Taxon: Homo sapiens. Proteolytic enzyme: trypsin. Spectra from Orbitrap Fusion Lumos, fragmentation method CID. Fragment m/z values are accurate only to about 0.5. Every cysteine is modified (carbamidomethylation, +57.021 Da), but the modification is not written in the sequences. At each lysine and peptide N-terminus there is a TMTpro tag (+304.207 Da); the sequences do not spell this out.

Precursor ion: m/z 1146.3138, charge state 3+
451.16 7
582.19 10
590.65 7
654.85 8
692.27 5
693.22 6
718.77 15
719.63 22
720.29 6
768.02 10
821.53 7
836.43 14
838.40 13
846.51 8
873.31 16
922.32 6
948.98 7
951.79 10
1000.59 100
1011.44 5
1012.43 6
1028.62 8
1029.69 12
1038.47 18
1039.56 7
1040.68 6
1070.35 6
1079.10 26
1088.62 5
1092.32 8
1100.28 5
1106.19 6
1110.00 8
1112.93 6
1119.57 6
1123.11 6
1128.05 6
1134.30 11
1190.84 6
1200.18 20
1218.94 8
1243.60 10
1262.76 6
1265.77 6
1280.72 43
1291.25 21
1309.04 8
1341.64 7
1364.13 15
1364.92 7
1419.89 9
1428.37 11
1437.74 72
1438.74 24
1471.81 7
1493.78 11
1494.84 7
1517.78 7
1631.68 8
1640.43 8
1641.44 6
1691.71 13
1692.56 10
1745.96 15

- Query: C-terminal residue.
  Lysine [K].

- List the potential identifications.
  - VKPVFEEPPNPTNVEISLQQMK (confidence 99%)

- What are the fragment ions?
  451.16: y1
582.19: y2
654.85: b6 2+
692.27: y3-H2O
693.22: y3-NH3
719.63: b7 2+
768.02: b8 2+
836.43: b2
838.40: y4
846.51: y12 2+
873.31: b10 2+
951.79: y14 2+
1000.59: y15 2+
1029.69: b13 2+
1038.47: y6
1039.56: y6 isotope
1079.10: b14 2+
1200.18: b16 2+
1243.60: b17 2+ or y19-H2O 2+
1262.76: y8-H2O
1280.72: y8
1291.25: b18-H2O 2+
1364.13: b19 2+
1428.37: b20 2+
1437.74: b7
1438.74: b7 isotope
1493.78: y10
1494.84: y10 isotope
1631.68: b9
1691.71: y12
1692.56: y12 isotope
1745.96: b10

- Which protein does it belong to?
  Tropomodulin-2 (TMOD2, Q9NZR1), residues 172 to 193.

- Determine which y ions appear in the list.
  y1, y2, y4, y6, y8, y10, y12, y14 and y15.

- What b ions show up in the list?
  b2, b6, b7, b8, b9, b10, b13, b14, b16, b19 and b20.

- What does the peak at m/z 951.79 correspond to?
  Peak m/z 951.79 -> y14 2+: the last 14 residues (PNPTNVEISLQQMK), charge 2+.